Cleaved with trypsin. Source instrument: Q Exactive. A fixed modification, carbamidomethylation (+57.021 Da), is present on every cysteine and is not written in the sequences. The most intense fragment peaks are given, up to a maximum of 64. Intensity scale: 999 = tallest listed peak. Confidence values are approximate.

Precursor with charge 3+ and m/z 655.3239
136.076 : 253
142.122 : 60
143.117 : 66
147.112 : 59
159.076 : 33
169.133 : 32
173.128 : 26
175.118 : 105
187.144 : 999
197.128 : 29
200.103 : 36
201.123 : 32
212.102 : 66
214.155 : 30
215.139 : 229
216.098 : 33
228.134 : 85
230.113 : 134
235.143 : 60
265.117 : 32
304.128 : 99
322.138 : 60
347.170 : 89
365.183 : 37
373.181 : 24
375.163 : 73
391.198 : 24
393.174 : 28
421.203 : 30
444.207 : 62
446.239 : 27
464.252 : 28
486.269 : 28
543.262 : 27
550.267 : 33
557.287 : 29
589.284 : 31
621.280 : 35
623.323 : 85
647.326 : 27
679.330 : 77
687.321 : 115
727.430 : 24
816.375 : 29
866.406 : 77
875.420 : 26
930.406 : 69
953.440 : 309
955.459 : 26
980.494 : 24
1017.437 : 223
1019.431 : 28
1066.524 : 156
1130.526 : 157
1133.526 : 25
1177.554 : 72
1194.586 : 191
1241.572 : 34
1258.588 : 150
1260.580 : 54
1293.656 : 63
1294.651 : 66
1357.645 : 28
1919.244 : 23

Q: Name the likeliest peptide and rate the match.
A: TIAGTYVQISNEHLM[+15.9949]DR (prob. 0.99)

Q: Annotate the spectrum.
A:
Imm-Y 136.076
internal GT 159.076
internal IS-CO 173.128
y1 175.118
a2 187.144
b2-H2O 197.128
internal IS 201.123
internal AGT-H2O 212.102
b2 215.139
internal VQ 228.134
internal AGT 230.113
internal TY 265.117
internal GTY-H2O 304.128
internal GTY 322.138
y3-CH4SO 373.181
internal YVQ 391.198
internal AGTY 393.174
internal ISNE 444.207
y4-CH4SO 486.269
y4 550.267
y10-NH3²⁺ 621.280
y5-CH4SO 623.323
y11-CH4SO²⁺ 647.326
y11²⁺ 679.330
y5 687.321
y6 816.375
y15-H2O²⁺ 866.406
y15²⁺ 875.420
y7 930.406
y8-CH4SO 953.440
y8 1017.437
y9-CH4SO 1066.524
y9 1130.526
y10-CH4SO 1194.586
y10-NH3 1241.572
y10 1258.588
y11-CH4SO 1293.656
y11-CH4SO iso1 1294.651
y11 1357.645

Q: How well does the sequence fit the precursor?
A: That is an error of +1.5 ppm, since the calculated m/z is 655.3229.

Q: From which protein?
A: Uncharacterized protein (MEDL_49841, A0A8S3TUS9), residues 590 to 606 (not unique: other genes encoding it, 2).